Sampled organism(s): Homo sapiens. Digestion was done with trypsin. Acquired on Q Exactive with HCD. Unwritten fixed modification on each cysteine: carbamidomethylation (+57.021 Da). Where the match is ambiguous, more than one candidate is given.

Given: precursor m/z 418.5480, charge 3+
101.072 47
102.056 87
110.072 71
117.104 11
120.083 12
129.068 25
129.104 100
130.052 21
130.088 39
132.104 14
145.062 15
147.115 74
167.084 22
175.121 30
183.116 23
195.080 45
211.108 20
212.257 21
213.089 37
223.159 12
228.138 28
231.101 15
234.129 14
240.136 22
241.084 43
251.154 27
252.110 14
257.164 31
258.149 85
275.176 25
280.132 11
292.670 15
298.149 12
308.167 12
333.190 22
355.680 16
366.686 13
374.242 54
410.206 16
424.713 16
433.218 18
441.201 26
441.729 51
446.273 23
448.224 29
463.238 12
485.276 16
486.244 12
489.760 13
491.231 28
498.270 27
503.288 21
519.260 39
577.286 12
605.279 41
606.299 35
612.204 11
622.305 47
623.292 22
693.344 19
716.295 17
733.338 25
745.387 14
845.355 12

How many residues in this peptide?
A total of 10 residues.

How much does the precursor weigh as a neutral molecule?
The calculation (m/z − 1.00728) × 3 returns 1252.622 Da.

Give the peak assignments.
147.12 (y1), 275.18 (y2), 374.24 (y3), 503.29 (y4), 745.39 (y6), 441.73 (y7(2+)), 498.27 (y8(2+)), 623.29 (b5), 129.10 (y1-H2O), 130.09 (y1-NH3), 257.16 (y2-H2O), 258.15 (y2-NH3), 485.28 (y4-H2O), 433.22 (y7-NH3(2+)), 489.76 (y8-NH3(2+)), 241.08 (b2-H2O), 491.23 (b4-H2O), 605.28 (b5-H2O), 733.34 (b6-H2O), 102.06 (a1), 231.10 (a2), 223.16 (int. LH-CO), 228.14 (int. VQ), 251.15 (int. LH), 252.11 (int. HN), 101.07 (immonium Q), 110.07 (immonium H)

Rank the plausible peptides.
EELHNQEVQK
Estimated confidence: 99%
Other candidates: -

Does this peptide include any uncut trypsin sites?
None were missed.

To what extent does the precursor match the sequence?
Theoretical m/z 418.5422; mass error +13.9 ppm.

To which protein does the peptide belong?
Non-POU domain-containing octamer-binding protein (NONO, Q15233), residues 327 to 336.